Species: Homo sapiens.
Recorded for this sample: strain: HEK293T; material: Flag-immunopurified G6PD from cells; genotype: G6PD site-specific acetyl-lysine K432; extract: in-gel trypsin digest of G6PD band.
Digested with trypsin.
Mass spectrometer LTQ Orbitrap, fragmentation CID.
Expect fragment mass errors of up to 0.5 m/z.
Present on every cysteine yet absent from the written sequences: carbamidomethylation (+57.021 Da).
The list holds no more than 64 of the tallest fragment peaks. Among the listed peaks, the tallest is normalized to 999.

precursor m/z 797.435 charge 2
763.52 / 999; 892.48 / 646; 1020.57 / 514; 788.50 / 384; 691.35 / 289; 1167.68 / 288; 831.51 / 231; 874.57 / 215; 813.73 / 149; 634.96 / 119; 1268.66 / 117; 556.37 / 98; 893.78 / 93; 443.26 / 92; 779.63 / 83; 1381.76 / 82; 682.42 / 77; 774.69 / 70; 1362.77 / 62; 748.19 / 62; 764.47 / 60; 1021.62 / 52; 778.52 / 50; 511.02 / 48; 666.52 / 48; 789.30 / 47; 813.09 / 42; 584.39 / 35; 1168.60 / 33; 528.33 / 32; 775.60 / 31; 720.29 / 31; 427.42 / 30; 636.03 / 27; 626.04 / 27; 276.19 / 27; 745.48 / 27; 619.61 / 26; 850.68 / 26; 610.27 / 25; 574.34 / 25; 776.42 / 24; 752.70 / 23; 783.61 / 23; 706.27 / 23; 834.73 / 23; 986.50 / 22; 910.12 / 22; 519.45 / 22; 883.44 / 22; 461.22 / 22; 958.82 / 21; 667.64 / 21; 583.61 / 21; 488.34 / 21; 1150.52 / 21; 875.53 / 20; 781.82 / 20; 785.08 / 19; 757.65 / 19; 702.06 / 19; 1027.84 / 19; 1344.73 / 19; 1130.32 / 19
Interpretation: VILTFKEPFGTEGR (0.99)
Chemical formula: C74H116N18O21 | Calculated monoisotopic mass: 1592.8562 Da | Explained intensity: 72% | Cleavages seen: 9 of 13 | Source protein: Glucose-6-phosphate 1-dehydrogenase (G6PD, P11413) | Measured neutral mass: 1592.855 Da | Termini: one end was not made by the enzyme | Order not fixed by the main ion series: V1-I2, G10-E12, G13-R14
Assigned peaks: b4 at 427.42 | y9^2 at 511.02 | y5 at 519.45 | b5-H2O at 556.37 | b5 at 574.34 | y10^2 at 584.39 | y11^2 at 634.96 | y6 at 666.52 | y6 M+1 at 667.64 | y12^2 at 691.35 | y7-H2O at 745.48 | y7 at 763.52 | y7 M+1 at 764.47 | precursor-H2O^2 at 788.50 | b7 at 831.51 | y8 at 892.48 | y9 at 1020.57 | y9 M+1 at 1021.62 | y10-NH3 at 1150.52 | y10 at 1167.68 | y10 M+1 at 1168.60 | y11 at 1268.66 | b12-H2O at 1344.73 | b12 at 1362.77 | y12 at 1381.76